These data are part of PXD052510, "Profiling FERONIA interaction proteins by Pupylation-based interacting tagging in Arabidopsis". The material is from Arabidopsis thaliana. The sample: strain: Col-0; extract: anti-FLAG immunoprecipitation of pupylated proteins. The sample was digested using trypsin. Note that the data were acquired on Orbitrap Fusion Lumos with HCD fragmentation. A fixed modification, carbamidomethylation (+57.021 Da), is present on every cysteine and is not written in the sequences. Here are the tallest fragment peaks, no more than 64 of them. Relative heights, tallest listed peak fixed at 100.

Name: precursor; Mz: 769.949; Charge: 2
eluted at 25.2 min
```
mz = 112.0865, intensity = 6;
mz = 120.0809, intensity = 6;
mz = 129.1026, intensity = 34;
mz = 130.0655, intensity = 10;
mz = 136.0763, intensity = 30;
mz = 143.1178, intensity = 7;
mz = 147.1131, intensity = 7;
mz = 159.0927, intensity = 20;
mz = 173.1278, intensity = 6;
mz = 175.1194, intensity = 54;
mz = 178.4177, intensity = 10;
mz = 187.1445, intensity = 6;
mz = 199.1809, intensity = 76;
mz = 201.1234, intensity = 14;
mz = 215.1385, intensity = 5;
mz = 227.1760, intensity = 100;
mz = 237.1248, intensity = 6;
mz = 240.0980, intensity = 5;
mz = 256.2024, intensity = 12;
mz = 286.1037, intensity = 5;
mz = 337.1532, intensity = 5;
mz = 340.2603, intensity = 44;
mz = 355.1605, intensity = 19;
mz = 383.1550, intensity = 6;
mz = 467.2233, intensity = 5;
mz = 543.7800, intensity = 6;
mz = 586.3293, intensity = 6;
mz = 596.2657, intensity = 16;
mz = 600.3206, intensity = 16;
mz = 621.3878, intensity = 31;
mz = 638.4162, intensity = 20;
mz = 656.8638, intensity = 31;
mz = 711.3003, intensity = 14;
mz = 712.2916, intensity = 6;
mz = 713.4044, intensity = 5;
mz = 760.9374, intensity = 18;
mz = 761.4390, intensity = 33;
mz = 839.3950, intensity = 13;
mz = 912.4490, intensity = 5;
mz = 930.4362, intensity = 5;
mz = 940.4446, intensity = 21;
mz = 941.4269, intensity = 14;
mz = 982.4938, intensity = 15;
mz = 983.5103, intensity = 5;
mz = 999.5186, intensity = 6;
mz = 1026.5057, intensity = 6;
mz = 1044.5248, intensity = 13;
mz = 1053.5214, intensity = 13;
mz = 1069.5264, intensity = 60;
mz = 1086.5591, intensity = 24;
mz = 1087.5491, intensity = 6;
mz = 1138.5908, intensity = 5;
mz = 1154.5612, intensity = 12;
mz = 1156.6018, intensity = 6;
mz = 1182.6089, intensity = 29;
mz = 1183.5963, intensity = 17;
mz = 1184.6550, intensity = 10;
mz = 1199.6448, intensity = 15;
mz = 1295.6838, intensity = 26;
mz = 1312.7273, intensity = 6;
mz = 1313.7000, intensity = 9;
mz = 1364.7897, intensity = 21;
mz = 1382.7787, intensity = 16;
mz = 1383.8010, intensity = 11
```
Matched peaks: imm(R-NH3) 112.0865, IS-CO internal 173.1278, y1 175.1194, a2 199.1809, IS internal 201.1234, b2 227.1760, b3 340.2603, y9^2 543.7800, y10^2 600.3206, y5-NH3 621.3878, y5 638.4162, y11^2 656.8638, y12^2 713.4044, p-H2O^2 760.9374, p-NH3^2 761.4390, y8-NH3 982.4938, y8 999.5186, y9-NH3 1069.5264, y9 1086.5591, y10-NH3 1182.6089, y10 1199.6448, y11-NH3 1295.6838, y11 1312.7273, b12 1364.7897
Leading candidate: LILISSNCPPLRR
Certainty: 99%
Modified residues: only the fixed ones
Elemental formula: C67H119N21O18S
Theoretical neutral mass: 1537.8763 Da
Matched intensity: 61%
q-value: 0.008
Precursor neutral mass: 1537.883 Da
Residues the ladder does not order: S6-C8, P9-R12